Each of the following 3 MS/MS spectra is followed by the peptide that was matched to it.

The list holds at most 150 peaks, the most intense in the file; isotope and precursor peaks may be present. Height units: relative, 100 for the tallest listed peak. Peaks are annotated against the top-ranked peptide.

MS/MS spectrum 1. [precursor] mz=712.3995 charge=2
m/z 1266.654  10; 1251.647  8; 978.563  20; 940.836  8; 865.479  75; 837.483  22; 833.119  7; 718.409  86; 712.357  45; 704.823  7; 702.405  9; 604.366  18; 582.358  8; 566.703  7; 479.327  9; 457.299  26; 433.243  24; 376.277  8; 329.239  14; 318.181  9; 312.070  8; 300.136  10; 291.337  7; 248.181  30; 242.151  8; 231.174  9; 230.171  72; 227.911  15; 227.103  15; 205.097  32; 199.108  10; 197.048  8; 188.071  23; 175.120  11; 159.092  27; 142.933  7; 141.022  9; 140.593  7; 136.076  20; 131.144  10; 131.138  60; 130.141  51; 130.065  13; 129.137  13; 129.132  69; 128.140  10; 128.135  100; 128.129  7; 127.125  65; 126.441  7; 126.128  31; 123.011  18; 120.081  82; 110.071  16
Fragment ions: imm. F = 120.081 | reporter ion = 126.128 | reporter ion = 127.125 | reporter ion = 128.129 | reporter ion = 128.135 | reporter ion = 128.140 | reporter ion = 129.132 | reporter ion = 129.137 | reporter ion = 130.141 | reporter ion = 131.138 | reporter ion = 131.144 | imm. W = 159.092 | y(1) = 205.097 | tag ion = 230.171 | tag ion iso1 = 231.174 | int LQ = 242.151 | y(2) = 318.181 | b(1) = 329.239 | b(2) = 457.299 | b(3) = 604.366 | b(4) = 718.409 | a(5) = 837.483 | b(5) = 865.479 | b(6) = 978.563
Candidate sequences:
#1 (tmt)-VQFNFLQLW	confident
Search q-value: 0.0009; Organism: Homo sapiens

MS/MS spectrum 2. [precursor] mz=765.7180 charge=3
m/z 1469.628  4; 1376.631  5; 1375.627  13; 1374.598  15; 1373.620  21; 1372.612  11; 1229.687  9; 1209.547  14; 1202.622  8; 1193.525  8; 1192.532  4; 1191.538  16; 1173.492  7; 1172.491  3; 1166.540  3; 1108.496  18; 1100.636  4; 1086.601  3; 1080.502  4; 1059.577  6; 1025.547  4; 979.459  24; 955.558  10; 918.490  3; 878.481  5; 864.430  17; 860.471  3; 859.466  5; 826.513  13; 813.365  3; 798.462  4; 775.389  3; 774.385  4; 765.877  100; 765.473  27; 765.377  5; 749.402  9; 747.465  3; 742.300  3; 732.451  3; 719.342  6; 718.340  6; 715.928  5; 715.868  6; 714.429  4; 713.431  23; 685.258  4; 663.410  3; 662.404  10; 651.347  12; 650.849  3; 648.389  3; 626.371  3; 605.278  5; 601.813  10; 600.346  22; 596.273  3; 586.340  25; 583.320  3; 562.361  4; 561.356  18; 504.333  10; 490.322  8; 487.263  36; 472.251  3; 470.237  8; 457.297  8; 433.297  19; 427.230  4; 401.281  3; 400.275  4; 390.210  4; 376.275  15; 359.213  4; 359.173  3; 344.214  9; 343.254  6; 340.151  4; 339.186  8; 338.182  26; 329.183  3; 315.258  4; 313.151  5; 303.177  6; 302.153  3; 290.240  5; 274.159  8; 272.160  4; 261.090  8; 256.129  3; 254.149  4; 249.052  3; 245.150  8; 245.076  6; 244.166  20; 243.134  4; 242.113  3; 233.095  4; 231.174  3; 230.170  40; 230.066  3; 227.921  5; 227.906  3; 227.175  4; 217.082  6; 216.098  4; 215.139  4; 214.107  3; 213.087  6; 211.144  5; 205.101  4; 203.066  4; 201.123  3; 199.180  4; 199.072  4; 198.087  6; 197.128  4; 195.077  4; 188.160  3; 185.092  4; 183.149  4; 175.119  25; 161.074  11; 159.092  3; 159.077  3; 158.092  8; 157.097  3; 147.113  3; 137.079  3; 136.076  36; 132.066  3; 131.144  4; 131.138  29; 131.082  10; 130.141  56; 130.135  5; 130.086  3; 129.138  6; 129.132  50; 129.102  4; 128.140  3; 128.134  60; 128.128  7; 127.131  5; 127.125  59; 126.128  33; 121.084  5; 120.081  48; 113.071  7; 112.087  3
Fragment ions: imm. R-NH3 = 112.087 | reporter ion = 126.128 | reporter ion = 127.125 | reporter ion = 127.131 | reporter ion = 128.128 | reporter ion = 128.134 | reporter ion = 128.140 | reporter ion = 129.132 | reporter ion = 129.138 | reporter ion = 130.135 | reporter ion = 130.141 | reporter ion = 131.138 | reporter ion = 131.144 | imm. Y = 136.076 | imm. Y iso1 = 137.079 | y(1)-NH3 = 158.092 | y(1) = 175.119 | int SGA-H2O = 198.087 | int SGA = 216.098 | tag ion = 230.170 | tag ion iso1 = 231.174 | int PSG = 242.113 | y(3) = 303.177 | int PSGA = 313.151 | b(1) = 344.214 | y(4) = 390.210 | b(2) = 457.297 | y(5)-NH3 = 470.237 | y(5) = 487.263 | y(6)-NH3 = 583.320 | b(3) = 586.340 | y(6) = 600.346 | y(7) = 713.431 | y(7) iso1 = 714.429 | b(4) = 749.402 | y(8) = 826.513 | b(5) = 864.430 | y(9) = 955.558 | b(6) = 979.459 | a(7) = 1080.502 | y(10) = 1086.601 | b(7) = 1108.496 | b(8)-H2O = 1191.538 | b(8)-H2O iso1 = 1192.532 | b(8) = 1209.547 | b(10) = 1469.628
Candidate sequences:
#1 (tmt)-NLEYDDETMELILPSGAR	confident
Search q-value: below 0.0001; Organism: Homo sapiens

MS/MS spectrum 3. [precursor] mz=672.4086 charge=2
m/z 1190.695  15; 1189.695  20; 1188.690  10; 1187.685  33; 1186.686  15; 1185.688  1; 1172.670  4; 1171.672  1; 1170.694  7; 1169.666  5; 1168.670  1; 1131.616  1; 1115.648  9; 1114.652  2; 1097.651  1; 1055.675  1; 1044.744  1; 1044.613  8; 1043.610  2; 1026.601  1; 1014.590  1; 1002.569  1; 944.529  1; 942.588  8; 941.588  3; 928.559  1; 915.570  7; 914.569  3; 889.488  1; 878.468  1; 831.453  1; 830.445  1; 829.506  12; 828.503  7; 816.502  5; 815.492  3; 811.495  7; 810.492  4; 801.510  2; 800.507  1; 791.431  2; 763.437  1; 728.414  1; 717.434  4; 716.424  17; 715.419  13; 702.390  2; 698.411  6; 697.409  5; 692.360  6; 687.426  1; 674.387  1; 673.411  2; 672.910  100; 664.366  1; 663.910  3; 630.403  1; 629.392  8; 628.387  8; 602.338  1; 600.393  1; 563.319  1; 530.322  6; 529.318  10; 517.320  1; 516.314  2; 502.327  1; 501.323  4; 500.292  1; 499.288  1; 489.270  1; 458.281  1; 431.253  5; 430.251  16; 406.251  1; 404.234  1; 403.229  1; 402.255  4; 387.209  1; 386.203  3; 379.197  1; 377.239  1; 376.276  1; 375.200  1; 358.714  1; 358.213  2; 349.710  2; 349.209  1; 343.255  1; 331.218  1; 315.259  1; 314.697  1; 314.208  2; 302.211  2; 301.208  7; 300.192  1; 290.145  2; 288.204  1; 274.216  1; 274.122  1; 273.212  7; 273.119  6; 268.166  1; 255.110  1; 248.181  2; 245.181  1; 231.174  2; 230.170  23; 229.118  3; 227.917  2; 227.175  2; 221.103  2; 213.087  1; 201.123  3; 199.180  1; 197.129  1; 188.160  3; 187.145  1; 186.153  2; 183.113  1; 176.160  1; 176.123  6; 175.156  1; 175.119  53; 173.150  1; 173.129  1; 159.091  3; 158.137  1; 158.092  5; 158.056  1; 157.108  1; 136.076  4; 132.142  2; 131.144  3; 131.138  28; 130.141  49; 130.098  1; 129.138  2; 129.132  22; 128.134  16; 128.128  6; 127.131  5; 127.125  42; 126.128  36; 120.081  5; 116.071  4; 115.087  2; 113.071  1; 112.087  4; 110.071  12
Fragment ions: imm. R-NH3 = 112.087 | reporter ion = 126.128 | reporter ion = 127.125 | reporter ion = 127.131 | reporter ion = 128.128 | reporter ion = 128.134 | reporter ion = 129.132 | reporter ion = 129.138 | reporter ion = 130.141 | reporter ion = 131.138 | reporter ion = 131.144 | reporter ion iso1 = 132.142 | y(1)-H2O = 157.108 | y(1)-NH3 = 158.092 | int SL-CO = 173.129 | y(1) = 175.119 | y(1) iso1 = 176.123 | int SL-H2O = 183.113 | int LL-CO = 199.180 | int SL = 201.123 | int LL = 227.175 | int EV = 229.118 | tag ion = 230.170 | tag ion iso1 = 231.174 | y(2)-NH3 = 273.119 | a(1) = 273.212 | y(2)-NH3 iso1 = 274.122 | a(1) iso1 = 274.216 | y(2) = 290.145 | int VSL = 300.192 | b(1) = 301.208 | b(1) iso1 = 302.211 | int SLL = 314.208 | y(6)-H2O++ = 349.710 | y(3)-NH3 = 386.203 | y(3)-NH3 iso1 = 387.209 | a(2) = 402.255 | y(3) = 403.229 | b(2) = 430.251 | b(2) iso1 = 431.253 | y(4)-NH3 = 499.288 | a(3) = 501.323 | a(3) iso1 = 502.327 | y(4) = 516.314 | y(4) iso1 = 517.320 | b(3) = 529.318 | b(3) iso1 = 530.322 | a(4) = 600.393 | b(4) = 628.387 | a(5) = 687.426 | b(5)-H2O = 697.409 | b(5) = 715.419 | y(6) = 716.424 | a(6) = 800.507 | b(6)-H2O = 810.492 | y(7) = 815.492 | b(6) = 828.503 | y(8) = 914.569 | b(7) = 941.588 | y(9) = 1043.610
Candidate sequences:
#1 (tmt)-AEVVSLLLDR	confident
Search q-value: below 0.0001; Organism: Homo sapiens

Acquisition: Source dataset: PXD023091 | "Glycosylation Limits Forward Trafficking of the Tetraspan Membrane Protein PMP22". Sample from Homo sapiens. The study asks how N-glycosylation and ER quality control factors limit plasma membrane trafficking of PMP22 and its Charcot-Marie-Tooth disease variants. Myc-tagged wild type, glycosylation-deficient N41Q and unstable L16P PMP22 were expressed in HEK293 cells and co-immunoprecipitated with anti-myc beads; interacting proteins were quantified by TMT 6-plex against mock (untagged) controls. Recorded for this sample: strain: HEK293; material: cell lysate; treatment: anti-myc co-immunoprecipitation (PMP22 bait); extract: anti-myc immunoprecipitate; method: TMT 6-plex, MudPIT LC-MS/MS. The digest was prepared with trypsin. Dissociation method: HCD.